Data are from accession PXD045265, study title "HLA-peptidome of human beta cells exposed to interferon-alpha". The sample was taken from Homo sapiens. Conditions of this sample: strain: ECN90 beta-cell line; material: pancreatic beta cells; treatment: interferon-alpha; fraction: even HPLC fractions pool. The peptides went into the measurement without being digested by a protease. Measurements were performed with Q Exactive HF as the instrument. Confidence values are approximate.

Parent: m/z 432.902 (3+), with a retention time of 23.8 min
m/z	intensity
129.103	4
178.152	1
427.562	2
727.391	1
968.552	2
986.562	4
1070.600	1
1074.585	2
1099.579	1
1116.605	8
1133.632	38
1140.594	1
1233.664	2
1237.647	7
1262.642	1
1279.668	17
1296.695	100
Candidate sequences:
- RQERNKRFY (prob. 0.90)
PTMs: none
Calculated mass: 1295.6847 Da
Matched intensity: 54%
Backbone bonds with an ion: 3 of 8
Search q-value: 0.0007
Protein: Vesicular integral-membrane protein VIP36 (LMAN2, Q12907)
Species: Homo sapiens
Precursor neutral mass: 1295.684 Da
Assignments: 727.391 [y5], 968.552 [b7], 1140.594 [y8], 1296.695 [parent]